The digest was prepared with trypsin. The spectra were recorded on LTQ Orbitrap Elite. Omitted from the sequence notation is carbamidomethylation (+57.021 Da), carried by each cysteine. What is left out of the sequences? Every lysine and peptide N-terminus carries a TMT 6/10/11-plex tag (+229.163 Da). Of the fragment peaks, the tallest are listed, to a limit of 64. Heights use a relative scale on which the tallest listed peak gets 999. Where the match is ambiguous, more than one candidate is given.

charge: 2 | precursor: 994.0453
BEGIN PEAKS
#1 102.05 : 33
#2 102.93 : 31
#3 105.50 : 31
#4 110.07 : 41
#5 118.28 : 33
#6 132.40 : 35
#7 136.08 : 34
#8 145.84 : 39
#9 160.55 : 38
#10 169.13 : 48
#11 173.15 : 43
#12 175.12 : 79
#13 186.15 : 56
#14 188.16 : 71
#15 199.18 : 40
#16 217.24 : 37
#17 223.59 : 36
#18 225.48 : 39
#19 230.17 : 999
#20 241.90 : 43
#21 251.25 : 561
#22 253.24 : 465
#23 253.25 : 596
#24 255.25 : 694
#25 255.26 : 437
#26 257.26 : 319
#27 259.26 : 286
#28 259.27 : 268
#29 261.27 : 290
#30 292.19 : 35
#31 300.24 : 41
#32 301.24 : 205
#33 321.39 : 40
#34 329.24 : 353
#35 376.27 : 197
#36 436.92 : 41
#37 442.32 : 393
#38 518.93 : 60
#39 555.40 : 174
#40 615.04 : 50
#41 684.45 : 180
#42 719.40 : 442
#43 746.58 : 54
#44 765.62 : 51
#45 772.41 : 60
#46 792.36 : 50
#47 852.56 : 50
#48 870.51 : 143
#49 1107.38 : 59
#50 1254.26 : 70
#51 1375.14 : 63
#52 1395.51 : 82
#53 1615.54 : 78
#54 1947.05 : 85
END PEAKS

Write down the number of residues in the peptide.
Number of residues: 14.

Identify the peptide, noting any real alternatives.
1. VLLEADSPVDPMDK (almost certain, 99%)

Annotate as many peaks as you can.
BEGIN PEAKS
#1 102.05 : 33 Imm-E
#2 102.93 : 31 unassigned
#3 105.50 : 31 unassigned
#4 110.07 : 41 unassigned
#5 118.28 : 33 unassigned
#6 132.40 : 35 unassigned
#7 136.08 : 34 unassigned
#8 145.84 : 39 unassigned
#9 160.55 : 38 unassigned
#10 169.13 : 48 unassigned
#11 173.15 : 43 unassigned
#12 175.12 : 79 unassigned
#13 186.15 : 56 unassigned
#14 188.16 : 71 unassigned
#15 199.18 : 40 unassigned
#16 217.24 : 37 unassigned
#17 223.59 : 36 unassigned
#18 225.48 : 39 unassigned
#19 230.17 : 999 tag ion
#20 241.90 : 43 unassigned
#21 251.25 : 561 unassigned
#22 253.24 : 465 unassigned
#23 253.25 : 596 unassigned
#24 255.25 : 694 unassigned
#25 255.26 : 437 unassigned
#26 257.26 : 319 unassigned
#27 259.26 : 286 unassigned
#28 259.27 : 268 unassigned
#29 261.27 : 290 unassigned
#30 292.19 : 35 unassigned
#31 300.24 : 41 unassigned
#32 301.24 : 205 a1
#33 321.39 : 40 unassigned
#34 329.24 : 353 b1
#35 376.27 : 197 y1
#36 436.92 : 41 unassigned
#37 442.32 : 393 b2
#38 518.93 : 60 unassigned
#39 555.40 : 174 b3
#40 615.04 : 50 unassigned
#41 684.45 : 180 b4
#42 719.40 : 442 y4
#43 746.58 : 54 unassigned
#44 765.62 : 51 unassigned
#45 772.41 : 60 unassigned
#46 792.36 : 50 unassigned
#47 852.56 : 50 unassigned
#48 870.51 : 143 b6
#49 1107.38 : 59 unassigned
#50 1254.26 : 70 unassigned
#51 1375.14 : 63 unassigned
#52 1395.51 : 82 unassigned
#53 1615.54 : 78 unassigned
#54 1947.05 : 85 unassigned
END PEAKS

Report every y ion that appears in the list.
y1 and y4.

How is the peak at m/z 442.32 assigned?
The peak at m/z 442.32 is b2: the first 2 residues (VL), charge 1+.